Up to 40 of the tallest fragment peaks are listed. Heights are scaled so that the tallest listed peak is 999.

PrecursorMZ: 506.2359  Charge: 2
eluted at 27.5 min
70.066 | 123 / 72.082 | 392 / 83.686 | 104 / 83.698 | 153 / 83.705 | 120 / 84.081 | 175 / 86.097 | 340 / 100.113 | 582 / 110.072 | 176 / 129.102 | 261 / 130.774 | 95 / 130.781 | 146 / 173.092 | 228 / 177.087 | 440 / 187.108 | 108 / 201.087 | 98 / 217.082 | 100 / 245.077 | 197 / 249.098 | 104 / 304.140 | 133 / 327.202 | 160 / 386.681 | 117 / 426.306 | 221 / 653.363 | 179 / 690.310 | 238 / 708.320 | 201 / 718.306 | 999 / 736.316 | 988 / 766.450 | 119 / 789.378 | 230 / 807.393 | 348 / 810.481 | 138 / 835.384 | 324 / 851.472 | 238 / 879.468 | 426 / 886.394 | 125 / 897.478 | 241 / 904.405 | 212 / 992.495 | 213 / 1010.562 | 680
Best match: EHFHGQVSA [90%]
Modifications: none
Chemical formula: C44H62N14O14
Mass error: +0.3 ppm
Backbone bonds with an ion: 2 of 8
From protein: Ras-related protein Rab-36 (RAB36, O95755)
Position in protein: 35-43
Measured neutral mass: 1010.457 Da
Order not fixed by the main ion series: E1-Q6, S8-A9
Ion assignments: 718.306 = b6-H2O | 736.316 = b6 | 177.087 = y2 | 72.082 = immonium V | 807.393 = a7 | 835.384 = b7 | 904.405 = b8-H2O | 708.320 = a6 | 110.072 = immonium H | 249.098 = b2-H2O

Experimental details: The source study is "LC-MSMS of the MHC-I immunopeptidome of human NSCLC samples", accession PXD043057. The sample material stems from Homo sapiens. The sample: material: lung tumor tissue; clinical group: non-small cell lung carcinoma; extract: MHC class I immunoprecipitation (W6/32), eluted peptides. Digestion protocol: none (no protease). The mass spectrometer was orbitrap.